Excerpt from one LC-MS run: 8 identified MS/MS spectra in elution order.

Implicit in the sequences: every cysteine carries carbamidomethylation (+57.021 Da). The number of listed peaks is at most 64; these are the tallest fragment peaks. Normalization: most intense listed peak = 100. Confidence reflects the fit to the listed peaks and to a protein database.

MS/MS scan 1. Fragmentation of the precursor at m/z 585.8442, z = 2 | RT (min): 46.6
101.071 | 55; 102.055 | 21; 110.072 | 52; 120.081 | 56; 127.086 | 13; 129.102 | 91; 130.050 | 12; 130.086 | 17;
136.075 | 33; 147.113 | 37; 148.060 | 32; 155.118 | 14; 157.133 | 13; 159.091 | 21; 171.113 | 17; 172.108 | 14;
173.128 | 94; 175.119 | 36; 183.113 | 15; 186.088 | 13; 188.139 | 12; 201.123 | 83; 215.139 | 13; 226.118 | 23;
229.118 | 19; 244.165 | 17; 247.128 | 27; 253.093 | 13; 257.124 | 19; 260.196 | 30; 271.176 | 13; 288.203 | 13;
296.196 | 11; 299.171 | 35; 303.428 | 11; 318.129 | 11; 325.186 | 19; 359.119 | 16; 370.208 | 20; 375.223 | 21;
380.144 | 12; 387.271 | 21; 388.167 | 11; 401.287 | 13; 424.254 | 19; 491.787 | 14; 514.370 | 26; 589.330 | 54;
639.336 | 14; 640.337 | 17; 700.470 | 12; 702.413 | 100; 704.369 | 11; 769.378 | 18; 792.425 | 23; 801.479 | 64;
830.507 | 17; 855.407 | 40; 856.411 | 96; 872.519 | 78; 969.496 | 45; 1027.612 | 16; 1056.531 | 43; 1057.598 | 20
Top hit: LGQAVLSDVLR - 99%
Matched intensity: 30%
Bond coverage: 9 of 10
Precursor neutral mass: 1169.674 Da
Order not fixed by the main ion series: S7-D8
Marked peaks:
702.41	y(6)
872.52	y(8)
801.48	y(7)
101.07	Imm-Q
589.33	y(5)
175.12	y(1)
299.17	b(3)
387.27	y(3)
1057.60	y(10)
370.21	b(4)
257.12	int(GQA)
171.11	b(2)
491.79	y(9)-18^2+
271.18	a(3)
288.20	y(2)

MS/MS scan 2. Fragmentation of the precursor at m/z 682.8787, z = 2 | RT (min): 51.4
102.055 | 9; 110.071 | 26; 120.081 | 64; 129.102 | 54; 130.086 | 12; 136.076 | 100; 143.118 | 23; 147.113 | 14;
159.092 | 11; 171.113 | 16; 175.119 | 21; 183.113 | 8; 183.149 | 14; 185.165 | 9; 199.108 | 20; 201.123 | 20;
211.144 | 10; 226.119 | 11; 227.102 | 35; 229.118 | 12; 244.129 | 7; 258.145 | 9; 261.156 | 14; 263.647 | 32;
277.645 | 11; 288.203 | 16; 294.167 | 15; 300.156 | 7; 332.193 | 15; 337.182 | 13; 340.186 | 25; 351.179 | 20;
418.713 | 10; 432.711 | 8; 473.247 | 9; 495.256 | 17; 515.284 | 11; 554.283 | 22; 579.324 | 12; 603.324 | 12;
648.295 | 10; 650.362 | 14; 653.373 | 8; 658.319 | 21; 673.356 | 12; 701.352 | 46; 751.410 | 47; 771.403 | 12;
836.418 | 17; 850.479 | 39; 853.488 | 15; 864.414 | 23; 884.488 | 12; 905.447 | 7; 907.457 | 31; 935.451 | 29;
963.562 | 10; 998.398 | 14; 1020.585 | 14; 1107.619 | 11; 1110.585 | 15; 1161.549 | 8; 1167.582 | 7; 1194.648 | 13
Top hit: GLSSGLVTAALYGR - 99%
Matched intensity: 30%
Bond coverage: 9 of 13
Precursor neutral mass: 1363.743 Da
Order not fixed by the main ion series: G1-L2, A10-G13
Marked peaks:
136.08	Imm-Y
751.41	y(7)
850.48	y(8)
143.12	a(2)
175.12	y(1)
171.11	b(2)
1020.59	y(10)
650.36	y(6)
1194.65	y(12)
579.32	y(5)
226.12	int(TAA-18)
515.28	b(6)
1107.62	y(11)
963.56	y(9)
258.15	b(3)
244.13	int(TAA)

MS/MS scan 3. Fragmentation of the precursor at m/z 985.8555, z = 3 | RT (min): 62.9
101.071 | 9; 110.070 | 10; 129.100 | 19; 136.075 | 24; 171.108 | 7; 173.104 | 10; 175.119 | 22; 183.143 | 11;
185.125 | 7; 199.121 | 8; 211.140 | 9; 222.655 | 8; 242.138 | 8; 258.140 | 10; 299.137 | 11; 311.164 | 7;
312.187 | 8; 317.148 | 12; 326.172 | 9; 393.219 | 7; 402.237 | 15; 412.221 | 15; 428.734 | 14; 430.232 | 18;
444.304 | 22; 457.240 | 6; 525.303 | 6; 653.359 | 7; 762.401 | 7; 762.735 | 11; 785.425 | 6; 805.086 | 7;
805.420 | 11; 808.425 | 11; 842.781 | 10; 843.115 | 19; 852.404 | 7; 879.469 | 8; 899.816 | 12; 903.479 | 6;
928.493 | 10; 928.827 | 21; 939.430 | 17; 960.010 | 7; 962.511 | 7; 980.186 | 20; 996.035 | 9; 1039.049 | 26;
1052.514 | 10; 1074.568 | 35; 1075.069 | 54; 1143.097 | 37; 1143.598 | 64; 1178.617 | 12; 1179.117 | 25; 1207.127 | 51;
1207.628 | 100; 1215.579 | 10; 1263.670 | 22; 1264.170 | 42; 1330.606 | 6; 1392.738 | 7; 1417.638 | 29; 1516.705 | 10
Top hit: ATSGLLGAHASAITAYALSLTEAPEDLRR - 90%
Matched intensity: 70%
Bond coverage: 14 of 28
Precursor neutral mass: 2954.545 Da
Order not fixed by the main ion series: A1-T2, S3-G4, S11-A12, T14-E22, P24-D26, L27-R28
Marked peaks:
1207.63	y(23)^2+ iso1
1143.60	y(21)^2+ iso1
1075.07	y(20)^2+ iso1
1207.13	y(23)^2+
1264.17	y(24)^2+ iso1
1143.10	y(21)^2+
1074.57	y(20)^2+
1039.05	y(19)^2+
1179.12	y(22)^2+ iso1
136.08	Imm-Y
1263.67	y(24)^2+
175.12	y(1)
444.30	y(3)
928.83	y(27)^3+ iso1
980.19	prec-17^3+
430.23	b(5)
412.22	b(5)-18
402.24	a(5)
428.73	y(7)^2+
1178.62	y(22)^2+
317.15	b(4)
299.14	b(4)-18
808.43	b(9)
928.49	y(27)^3+
110.07	Imm-H
879.47	b(10)
222.66	y(3)^2+
960.01	y(17)^2+
653.36	b(8)-18
393.22	y(6)^2+
785.43	y(6)
903.48	y(16)^2+
525.30	b(6)-18

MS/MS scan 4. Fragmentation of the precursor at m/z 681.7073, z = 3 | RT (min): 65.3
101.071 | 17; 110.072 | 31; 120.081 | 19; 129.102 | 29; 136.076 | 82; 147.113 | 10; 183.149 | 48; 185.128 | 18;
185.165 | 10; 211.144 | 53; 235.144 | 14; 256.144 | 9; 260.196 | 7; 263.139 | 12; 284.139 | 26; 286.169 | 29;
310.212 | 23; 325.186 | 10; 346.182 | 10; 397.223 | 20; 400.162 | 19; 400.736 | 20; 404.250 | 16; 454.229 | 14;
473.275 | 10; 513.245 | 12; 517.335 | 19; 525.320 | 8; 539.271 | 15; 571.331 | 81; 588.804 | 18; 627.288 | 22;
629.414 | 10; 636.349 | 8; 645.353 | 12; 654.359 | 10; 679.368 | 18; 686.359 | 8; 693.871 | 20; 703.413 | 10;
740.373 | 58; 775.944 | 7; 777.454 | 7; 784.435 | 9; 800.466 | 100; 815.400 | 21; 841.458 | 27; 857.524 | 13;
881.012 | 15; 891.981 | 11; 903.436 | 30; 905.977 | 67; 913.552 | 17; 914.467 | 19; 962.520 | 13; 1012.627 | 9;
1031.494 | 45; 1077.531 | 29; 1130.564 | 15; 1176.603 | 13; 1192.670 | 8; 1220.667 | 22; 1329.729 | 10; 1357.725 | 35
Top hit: DFHINLYQVLPWLKEK - 99%
Matched intensity: 45%
Bond coverage: 12 of 15
Precursor neutral mass: 2042.100 Da
Order not fixed by the main ion series: D1-H3, K14-E15
Marked peaks:
800.47	y(6)
136.08	Imm-Y
740.37	b(6)
1031.49	b(8)
110.07	Imm-H
903.44	b(7)
129.10	y(1)-18
310.21	int(VLP)
627.29	b(5)
400.74	y(6)^2+
397.22	int(LPW)
400.16	b(3)
120.08	Imm-F
517.34	y(4)
101.07	Imm-Q
913.55	y(7)
404.25	y(3)
1130.56	b(9)
513.25	b(4)
147.11	y(1)
703.41	y(5)
654.36	int(PWLKE)
1012.63	y(8)
525.32	int(PWLK)
Likely interfering peptide: FRIVLLDESFHPLNELVPLVYVEDPKGNR (5+), giving y(3) 346.18, y(5) 571.33, b(5) 629.41, y(6) 686.36, y(7) 815.40, b(7) 857.52, y(8) 914.47, y(9) 1077.53, y(10) 1176.60, b(10) 1220.67, b(11) 1357.73

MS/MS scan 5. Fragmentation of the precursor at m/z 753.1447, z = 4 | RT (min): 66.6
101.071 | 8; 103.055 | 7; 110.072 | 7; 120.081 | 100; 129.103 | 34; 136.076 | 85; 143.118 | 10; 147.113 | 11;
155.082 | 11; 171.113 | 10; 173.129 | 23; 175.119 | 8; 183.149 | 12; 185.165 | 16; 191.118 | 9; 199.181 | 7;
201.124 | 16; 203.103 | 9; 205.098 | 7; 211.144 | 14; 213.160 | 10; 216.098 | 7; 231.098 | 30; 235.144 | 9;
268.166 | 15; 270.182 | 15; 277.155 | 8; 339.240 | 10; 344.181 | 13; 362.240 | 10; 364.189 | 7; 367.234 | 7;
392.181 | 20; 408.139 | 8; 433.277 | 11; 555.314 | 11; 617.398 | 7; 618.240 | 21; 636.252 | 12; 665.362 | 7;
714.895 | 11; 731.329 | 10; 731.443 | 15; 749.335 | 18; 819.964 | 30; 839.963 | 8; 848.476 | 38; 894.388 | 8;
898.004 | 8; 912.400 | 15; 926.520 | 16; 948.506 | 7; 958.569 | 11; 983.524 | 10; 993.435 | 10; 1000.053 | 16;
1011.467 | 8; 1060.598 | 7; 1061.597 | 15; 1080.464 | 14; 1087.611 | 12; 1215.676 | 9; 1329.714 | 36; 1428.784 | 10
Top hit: EDYLDIYVFGVGPLVNQENINALASKK - 99%
Matched intensity: 72%
Bond coverage: 19 of 26
Precursor neutral mass: 3008.550 Da
Order not fixed by the main ion series: E1-Y3, L4-D5, P13-L14, N19-I20, A22-L23, S25-K26
Marked peaks:
120.08	Imm-F
136.08	Imm-Y
848.48	y(16)^2+
1329.71	y(12)
129.10	y(1)-18
819.96	y(15)^2+
618.24	b(5)-18
392.18	int(DYL)
749.34	b(6)
926.52	y(18)^2+
185.17	int(LV-28)
1000.05	y(19)^2+
912.40	b(7)
268.17	int(GPL)
731.44	y(7)
211.14	int(PL)
636.25	b(5)
1087.61	y(10)
183.15	int(PL-28)
147.11	y(1)
433.28	y(4)
155.08	int(GP)
958.57	y(9)
714.90	y(13)^2+
1428.78	y(13)
213.16	int(LV)
362.24	y(3)
731.33	b(6)-18
1215.68	y(11)
894.39	b(7)-18
408.14	b(3)
898.00	y(17)^2+
277.16	int(YL)
101.07	Imm-Q
839.96	y(16)-17^2+
1011.47	b(8)
665.36	y(12)^2+
617.40	y(6)
367.23	int(VGPL)
205.10	int(FG)

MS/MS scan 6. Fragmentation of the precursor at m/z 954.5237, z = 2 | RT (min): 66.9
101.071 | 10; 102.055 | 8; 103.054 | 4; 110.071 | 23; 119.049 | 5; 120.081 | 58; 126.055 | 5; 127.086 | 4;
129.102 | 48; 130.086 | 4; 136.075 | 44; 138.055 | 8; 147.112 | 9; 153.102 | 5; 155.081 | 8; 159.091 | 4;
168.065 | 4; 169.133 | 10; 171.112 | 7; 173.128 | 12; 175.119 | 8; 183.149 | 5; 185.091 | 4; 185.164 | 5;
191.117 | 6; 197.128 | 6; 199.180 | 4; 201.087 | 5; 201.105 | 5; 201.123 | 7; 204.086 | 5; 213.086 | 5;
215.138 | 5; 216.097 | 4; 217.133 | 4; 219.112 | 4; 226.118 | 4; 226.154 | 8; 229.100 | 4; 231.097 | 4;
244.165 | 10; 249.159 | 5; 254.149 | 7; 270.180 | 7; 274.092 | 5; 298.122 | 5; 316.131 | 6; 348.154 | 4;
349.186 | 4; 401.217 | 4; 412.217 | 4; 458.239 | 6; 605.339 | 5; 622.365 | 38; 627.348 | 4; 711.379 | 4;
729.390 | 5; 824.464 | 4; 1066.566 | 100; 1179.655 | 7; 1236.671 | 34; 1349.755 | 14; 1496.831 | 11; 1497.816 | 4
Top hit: GPVSAFLGIPFAEPPVGPR - 99%
Matched intensity: 54%
Bond coverage: 9 of 18
Precursor neutral mass: 1907.033 Da
Order not fixed by the main ion series: G1-P2, S4-A5, P10-E13, P14-P18
Marked peaks:
1066.57	y(10)
120.08	Imm-F
622.37	y(6)
1236.67	y(12)
1349.76	y(13)
1496.83	y(14)
169.13	int(PV-28)
226.15	a(3)
175.12	y(1)
155.08	b(2)
102.06	Imm-E
171.11	int(LG)
1179.66	y(11)
254.15	b(3)
197.13	int(PV)
191.12	int(AF-28)
201.09	int(AE)
729.39	b(8)
605.34	y(6)-17
127.09	a(2)
219.11	int(AF)
824.46	b(9)-18
412.22	b(5)
348.15	int(FAE)
711.38	b(8)-18

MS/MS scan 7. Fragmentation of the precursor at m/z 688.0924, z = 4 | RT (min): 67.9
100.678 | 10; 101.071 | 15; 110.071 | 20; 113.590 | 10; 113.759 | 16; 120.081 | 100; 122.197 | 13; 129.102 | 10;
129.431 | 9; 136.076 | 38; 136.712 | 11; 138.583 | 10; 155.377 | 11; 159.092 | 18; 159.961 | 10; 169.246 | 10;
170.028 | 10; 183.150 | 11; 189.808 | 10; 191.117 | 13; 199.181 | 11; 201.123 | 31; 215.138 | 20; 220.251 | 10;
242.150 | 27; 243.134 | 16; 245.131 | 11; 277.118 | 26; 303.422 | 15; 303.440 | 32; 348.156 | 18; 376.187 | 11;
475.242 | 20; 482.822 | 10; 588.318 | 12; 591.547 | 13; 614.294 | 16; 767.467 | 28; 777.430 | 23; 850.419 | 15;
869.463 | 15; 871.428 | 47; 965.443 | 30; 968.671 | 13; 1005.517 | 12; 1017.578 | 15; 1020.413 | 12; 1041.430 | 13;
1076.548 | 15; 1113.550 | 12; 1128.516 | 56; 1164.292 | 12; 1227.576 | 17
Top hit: LELVHQGPMAVAFEVYDDFLHYR - 90%
Matched intensity: 51%
Bond coverage: 10 of 22
Precursor neutral mass: 2748.340 Da
Order not fixed by the main ion series: L1-E2, L3-G7, P8-M9, V11-E14, D18-F19, H21-R23
Marked peaks:
120.08	Imm-F
1128.52	y(8)
136.08	Imm-Y
965.44	y(7)
242.15	int(AVA)
277.12	int(FE)
777.43	b(7)
215.14	a(2)
110.07	Imm-H
475.24	y(3)
348.16	int(AFE)
1227.58	y(9)
243.13	b(2)
614.29	y(9)^2+
101.07	Imm-Q
850.42	y(6)
1076.55	b(10)
1005.52	b(9)
588.32	y(4)
376.19	int(FEV)

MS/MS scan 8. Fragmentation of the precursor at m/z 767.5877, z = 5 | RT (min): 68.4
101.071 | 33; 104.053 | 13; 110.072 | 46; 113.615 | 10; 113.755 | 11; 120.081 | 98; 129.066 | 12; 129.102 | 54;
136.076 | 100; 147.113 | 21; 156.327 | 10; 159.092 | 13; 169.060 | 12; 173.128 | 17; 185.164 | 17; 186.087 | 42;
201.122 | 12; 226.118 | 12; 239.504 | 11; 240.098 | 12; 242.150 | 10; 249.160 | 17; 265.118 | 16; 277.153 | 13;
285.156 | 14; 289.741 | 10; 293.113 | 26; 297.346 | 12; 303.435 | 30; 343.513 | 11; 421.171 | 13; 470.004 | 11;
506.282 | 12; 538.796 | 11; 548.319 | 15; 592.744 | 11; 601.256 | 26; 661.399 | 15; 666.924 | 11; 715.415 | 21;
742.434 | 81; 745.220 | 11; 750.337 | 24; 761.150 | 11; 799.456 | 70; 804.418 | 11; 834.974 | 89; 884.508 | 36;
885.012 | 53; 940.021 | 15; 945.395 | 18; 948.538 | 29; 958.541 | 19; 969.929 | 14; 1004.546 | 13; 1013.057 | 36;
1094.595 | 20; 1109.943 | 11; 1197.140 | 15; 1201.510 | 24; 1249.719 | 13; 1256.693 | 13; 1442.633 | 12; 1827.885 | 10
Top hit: IYEDHDATQQLQGFYEQVANPLLRDVELLYPR - 90%
Matched intensity: 68%
Bond coverage: 14 of 31
Precursor neutral mass: 3832.902 Da
Order not fixed by the main ion series: I1-Y2, E3-T8, L11-G13, P21-R24, D25-E27, L29-R32
Marked peaks:
136.08	Imm-Y
120.08	Imm-F
834.97	y(14)^2+
742.43	y(12)^2+
799.46	y(13)^2+
885.01	y(15)^2+ iso1
110.07	Imm-H
186.09	int(QG)
884.51	y(15)^2+
1013.06	y(17)^2+
101.07	Imm-Q
948.54	y(16)^2+
601.26	b(10)^2+
293.11	int(YE)
1201.51	b(10)
750.34	b(13)^2+
1094.60	y(18)^2+
945.40	b(8)
249.16	a(2)
265.12	int(YE-28)
661.40	y(5)
940.02	y(16)-17^2+
548.32	y(4)
969.93	b(16)^2+
285.16	int(VAN)
277.15	b(2)
421.17	int(YEQ)
1004.55	y(8)
1256.69	y(10)-17
592.74	b(10)-17^2+
242.15	int(QL)

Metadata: Cleavage enzyme: trypsin. Instrument for these spectra: Q Exactive HF-X.